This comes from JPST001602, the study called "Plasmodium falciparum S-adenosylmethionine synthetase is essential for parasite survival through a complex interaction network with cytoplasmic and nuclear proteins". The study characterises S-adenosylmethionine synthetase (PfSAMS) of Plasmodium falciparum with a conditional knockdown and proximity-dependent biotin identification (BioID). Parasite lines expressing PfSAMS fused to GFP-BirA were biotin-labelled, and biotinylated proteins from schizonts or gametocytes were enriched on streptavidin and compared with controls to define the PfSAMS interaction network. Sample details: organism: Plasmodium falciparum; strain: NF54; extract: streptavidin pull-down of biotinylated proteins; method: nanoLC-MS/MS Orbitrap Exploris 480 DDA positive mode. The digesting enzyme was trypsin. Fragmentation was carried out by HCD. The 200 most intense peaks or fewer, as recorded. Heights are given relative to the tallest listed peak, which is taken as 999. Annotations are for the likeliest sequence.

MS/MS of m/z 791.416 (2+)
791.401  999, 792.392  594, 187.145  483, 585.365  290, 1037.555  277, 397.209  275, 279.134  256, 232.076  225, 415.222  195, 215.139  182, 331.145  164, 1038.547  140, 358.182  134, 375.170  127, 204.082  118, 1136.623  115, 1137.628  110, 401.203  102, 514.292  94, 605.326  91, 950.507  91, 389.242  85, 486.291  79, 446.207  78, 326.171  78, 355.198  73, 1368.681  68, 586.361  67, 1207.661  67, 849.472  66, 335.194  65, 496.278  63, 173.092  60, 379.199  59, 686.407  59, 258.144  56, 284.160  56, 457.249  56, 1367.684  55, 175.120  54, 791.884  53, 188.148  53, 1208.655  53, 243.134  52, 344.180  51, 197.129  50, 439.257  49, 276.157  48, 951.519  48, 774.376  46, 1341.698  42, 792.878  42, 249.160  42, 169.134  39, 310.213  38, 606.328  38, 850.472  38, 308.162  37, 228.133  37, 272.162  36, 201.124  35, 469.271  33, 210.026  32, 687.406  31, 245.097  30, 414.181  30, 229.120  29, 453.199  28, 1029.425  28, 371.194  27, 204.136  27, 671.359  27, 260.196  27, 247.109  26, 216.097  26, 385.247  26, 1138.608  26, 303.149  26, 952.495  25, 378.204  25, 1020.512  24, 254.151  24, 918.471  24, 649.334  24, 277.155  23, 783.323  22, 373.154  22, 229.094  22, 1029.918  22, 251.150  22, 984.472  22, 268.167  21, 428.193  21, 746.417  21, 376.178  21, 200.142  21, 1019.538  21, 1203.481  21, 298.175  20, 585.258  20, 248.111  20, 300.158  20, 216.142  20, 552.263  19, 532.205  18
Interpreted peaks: y2 at 276.157 | y3 at 389.242 | y5 at 585.365 | y6 at 686.407 | y7 at 849.472 | y8 at 950.507 | y9 at 1037.555 | y10 at 1136.623 | y11 at 1207.661 | y12 at 1367.684 | b2 at 215.139 | b3 at 375.170 | b4 at 446.207 | y2-H2O at 258.144 | y9-H2O at 1019.538 | y9-NH3 at 1020.512 | b2-H2O at 197.129 | b4-H2O at 428.193 | a2 at 187.145 | internal-TPV at 298.175 | internal-PVI at 310.213 | internal-C(+57.02)AV at 331.145 | internal-PVIE at 439.257 | internal-STYT at 453.199 | a2 M+1 at 188.148 | b2 M+1 at 216.142 | y6 M+1 at 687.406 | y7 M+1 at 850.472 | y8 M+1 at 951.519 | y10 M+1 at 1137.628 | y11 M+1 at 1208.655 | y12 M+1 at 1368.681
Proposed peptide: TIC(+57.02)AVSTYTPVIEK (firm)
PTMs: carbamidomethylation on C3
Theoretical neutral mass: 1580.8120 Da
Share of listed intensity explained: 35%
Bond coverage: 10 of 13
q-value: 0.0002
Observed mass: 1580.817 Da
Order not fixed by the main ion series: T1-I2, P10-V11, E13-K14